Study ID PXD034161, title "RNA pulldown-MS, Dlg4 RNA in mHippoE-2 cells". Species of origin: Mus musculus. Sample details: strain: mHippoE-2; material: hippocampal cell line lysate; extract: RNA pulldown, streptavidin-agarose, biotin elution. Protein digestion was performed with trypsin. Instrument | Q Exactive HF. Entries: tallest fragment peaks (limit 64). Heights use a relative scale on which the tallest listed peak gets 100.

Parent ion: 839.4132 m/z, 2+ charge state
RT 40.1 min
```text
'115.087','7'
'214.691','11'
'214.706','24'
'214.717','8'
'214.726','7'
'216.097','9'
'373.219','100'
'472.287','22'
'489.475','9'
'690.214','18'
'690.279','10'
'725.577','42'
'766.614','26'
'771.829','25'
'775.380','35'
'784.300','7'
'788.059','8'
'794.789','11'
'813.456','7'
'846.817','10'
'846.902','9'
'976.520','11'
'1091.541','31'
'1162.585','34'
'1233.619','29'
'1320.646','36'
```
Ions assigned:
a2: 115.087
internal SQ: 216.097
y3: 373.219
y4: 472.287
y7: 813.456
y8: 976.520
y9: 1091.541
y10: 1162.585
y11: 1233.619
y12: 1320.646
Peptide: AASQSAADYNQVVPTR
Reliability: almost certain
Mods: none
Chemical formula: C70H112N22O26
Monoisotopic mass: 1676.8118 Da
Intensity explained: 52%
Backbone bonds with an ion: 8 of 15
Protein: Rho GTPase-activating protein 21 (Arhgap21, Q6DFV3)
Location: 412-427
Species: Mus musculus
Observed mass: 1676.812 Da